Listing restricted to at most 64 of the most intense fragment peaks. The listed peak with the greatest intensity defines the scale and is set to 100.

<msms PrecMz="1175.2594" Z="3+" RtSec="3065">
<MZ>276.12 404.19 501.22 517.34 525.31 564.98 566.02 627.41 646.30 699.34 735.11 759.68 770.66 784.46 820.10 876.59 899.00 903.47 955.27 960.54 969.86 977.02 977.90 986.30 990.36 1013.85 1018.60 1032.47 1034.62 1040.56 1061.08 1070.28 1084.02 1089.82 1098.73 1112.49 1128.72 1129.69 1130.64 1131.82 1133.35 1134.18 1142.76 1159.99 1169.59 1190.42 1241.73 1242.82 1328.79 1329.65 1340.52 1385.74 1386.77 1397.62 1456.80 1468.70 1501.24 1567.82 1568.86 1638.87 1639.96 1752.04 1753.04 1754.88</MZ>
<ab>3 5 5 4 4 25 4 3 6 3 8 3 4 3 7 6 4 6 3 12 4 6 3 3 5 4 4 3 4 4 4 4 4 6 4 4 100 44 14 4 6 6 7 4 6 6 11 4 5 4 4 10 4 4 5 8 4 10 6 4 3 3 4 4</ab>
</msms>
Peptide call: AVSPAVTNADHYLEVALNSDAGSLPAGGSIEIQTR
Estimated confidence: 0.99
Chemical formula: C151H243N43O54 | Calculated monoisotopic mass: 3522.7591 Da | Bond coverage: 17 of 34 | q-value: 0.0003 | Taxon: Ruminiclostridium cellulolyticum | Residues the ladder does not order: A1-V6, T7-E14, N18-S19, P25-A26, G28-I30, T34-R35
Assigned peaks: 276.12 -> y2; 404.19 -> y3; 517.34 -> y4; 525.31 -> b6; 564.98 -> y11++; 646.30 -> y5; 784.46 -> b15++; 820.10 -> b16++; 876.59 -> b17++; 903.47 -> y8; 960.54 -> y9; 977.02 -> b19++; 1034.62 -> b20++; 1061.08 -> b21-H2O++; 1070.28 -> b21++; 1098.73 -> b22++; 1128.72 -> y11; 1129.69 -> y11 isotope; 1241.73 -> y12; 1242.82 -> y12 isotope; 1328.79 -> y13; 1329.65 -> y13 isotope; 1385.74 -> y14; 1386.77 -> y14 isotope; 1456.80 -> y15; 1468.70 -> b14; 1567.82 -> b15; 1568.86 -> b15 isotope; 1638.87 -> b16; 1639.96 -> b16 isotope; 1752.04 -> b17; 1753.04 -> b17 isotope; 1754.88 -> y18-H2O

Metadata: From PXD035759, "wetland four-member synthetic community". Conditions of this sample: organism: Ruminiclostridium cellulolyticum + Desulfovibrio vulgaris + Methanospirillum hungatei + Methanosaeta concilii; strain: H10 + Hildenborough + JF-1 + GP6; material: cells (quad-culture cell pellet); medium: modified VM medium with 10 g/L cellulose. The digest was prepared with trypsin. The peptide ions were fragmented by HCD; the mass spectrometer was LTQ Orbitrap Elite. Fragment masses are of low resolution, good to about 0.5 m/z.